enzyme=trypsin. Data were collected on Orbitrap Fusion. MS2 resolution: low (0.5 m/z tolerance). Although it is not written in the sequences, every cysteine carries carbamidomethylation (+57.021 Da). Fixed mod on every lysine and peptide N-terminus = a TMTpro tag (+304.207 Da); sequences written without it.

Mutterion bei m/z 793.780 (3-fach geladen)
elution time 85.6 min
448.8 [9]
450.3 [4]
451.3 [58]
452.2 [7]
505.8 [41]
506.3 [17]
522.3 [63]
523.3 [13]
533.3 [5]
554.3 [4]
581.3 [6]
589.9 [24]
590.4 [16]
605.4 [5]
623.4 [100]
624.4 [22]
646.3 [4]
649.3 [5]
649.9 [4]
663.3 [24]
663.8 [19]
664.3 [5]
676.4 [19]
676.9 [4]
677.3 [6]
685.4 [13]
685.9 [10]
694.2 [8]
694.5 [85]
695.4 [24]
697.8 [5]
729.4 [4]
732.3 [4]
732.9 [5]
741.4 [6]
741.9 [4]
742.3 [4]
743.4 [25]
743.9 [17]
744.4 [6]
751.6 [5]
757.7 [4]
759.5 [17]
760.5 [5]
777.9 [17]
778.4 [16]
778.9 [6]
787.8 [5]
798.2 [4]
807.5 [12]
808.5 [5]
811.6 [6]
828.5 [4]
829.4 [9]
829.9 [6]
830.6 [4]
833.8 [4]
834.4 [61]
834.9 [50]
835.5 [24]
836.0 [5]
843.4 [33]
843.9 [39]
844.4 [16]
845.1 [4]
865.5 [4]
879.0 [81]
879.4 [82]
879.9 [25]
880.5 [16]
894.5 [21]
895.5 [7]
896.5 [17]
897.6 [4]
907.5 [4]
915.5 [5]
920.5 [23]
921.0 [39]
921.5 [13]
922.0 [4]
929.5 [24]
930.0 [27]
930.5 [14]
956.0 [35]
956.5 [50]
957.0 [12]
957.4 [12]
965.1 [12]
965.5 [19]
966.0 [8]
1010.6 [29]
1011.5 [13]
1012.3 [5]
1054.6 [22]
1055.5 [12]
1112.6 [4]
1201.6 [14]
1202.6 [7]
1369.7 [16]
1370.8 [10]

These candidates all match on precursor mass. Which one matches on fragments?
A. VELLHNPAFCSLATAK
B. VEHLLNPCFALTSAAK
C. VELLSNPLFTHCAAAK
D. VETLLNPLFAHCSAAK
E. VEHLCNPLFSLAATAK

It's A: VELLHNPAFCSLATAK. The number of matched b and y ions is 26 for A, 17 for B, 10 for C, 6 for D and 13 for E.

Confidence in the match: high, 99%
Annotated peaks:
mz,ion
448.8,b5^2+
451.3,y1
452.2,y1 isotope
505.8,b6^2+
522.3,y2
523.3,y2 isotope
533.3,b2
554.3,b7^2+
589.9,b8^2+
605.4,y3-H2O
623.4,y3
624.4,y3 isotope
646.3,b3
663.3,b9^2+
676.4,y4-H2O or y10-H2O^2+
685.4,y10^2+
694.5,y4
695.4,y4 isotope
743.4,b10^2+
759.5,b4
760.5,b4 isotope
777.9,b11-H2O^2+
807.5,y5
808.5,y5 isotope
834.4,b12-H2O^2+
843.9,b12^2+
879.4,b13^2+
894.5,y6
895.5,y6 isotope
896.5,b5
897.6,b5 isotope
920.5,b14-H2O^2+
930.0,b14^2+
956.0,b15-H2O^2+
965.5,b15^2+
1010.6,b6
1011.5,b6 isotope
1054.6,y7
1055.5,y7 isotope
1201.6,y8
1202.6,y8 isotope
1369.7,y10
1370.8,y10 isotope